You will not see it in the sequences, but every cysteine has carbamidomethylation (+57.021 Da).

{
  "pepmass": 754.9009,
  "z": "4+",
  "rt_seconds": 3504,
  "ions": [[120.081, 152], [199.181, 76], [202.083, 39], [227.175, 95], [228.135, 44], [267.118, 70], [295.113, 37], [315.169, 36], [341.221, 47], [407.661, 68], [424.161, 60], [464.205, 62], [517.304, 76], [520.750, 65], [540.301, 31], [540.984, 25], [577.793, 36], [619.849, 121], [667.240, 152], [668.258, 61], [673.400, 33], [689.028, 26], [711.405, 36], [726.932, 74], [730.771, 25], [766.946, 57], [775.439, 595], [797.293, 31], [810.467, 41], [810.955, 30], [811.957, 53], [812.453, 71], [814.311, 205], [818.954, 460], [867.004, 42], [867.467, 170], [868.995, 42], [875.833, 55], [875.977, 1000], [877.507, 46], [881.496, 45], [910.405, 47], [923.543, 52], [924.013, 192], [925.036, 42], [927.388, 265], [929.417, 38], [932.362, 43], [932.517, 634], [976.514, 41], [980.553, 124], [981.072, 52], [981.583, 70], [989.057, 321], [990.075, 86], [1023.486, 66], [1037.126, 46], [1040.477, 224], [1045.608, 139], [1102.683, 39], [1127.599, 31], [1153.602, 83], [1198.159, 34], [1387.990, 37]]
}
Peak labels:
  120.081 imm. F
  199.181 int(LL-CO)
  202.083 int(NS)
  227.175 int(LL)
  228.135 int(LN)
  267.118 a2
  295.113 b2
  315.169 int(LNS)
  341.221 int(LLN)
  424.161 b3
  517.304 y13(3+)
  619.849 y10(2+)
  667.240 b5
  775.439 y13(2+)
  797.293 b6-NH3
  814.311 b6
  818.954 y14(2+)
  867.467 y15-NH3(2+)
  875.977 y15(2+)
  924.013 y16-NH3(2+)
  927.388 b7
  932.517 y16(2+)
  980.553 y17-NH3(2+)
  989.057 y17(2+)
  1040.477 b8
  1045.608 y18(2+)
Plausible peptides:
* M[Oxidation]FENEFLLLLNSPTIPFRIHNRNGK	probable, 90%
Elemental formula: C137H214N38O37S | Error: -0.3 ppm | Protein's organism: Homo sapiens | Neutral mass: 3015.574 Da

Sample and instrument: Taxon: Homo sapiens. Peptides were produced with trypsin as the protease. Dissociation method: HCD.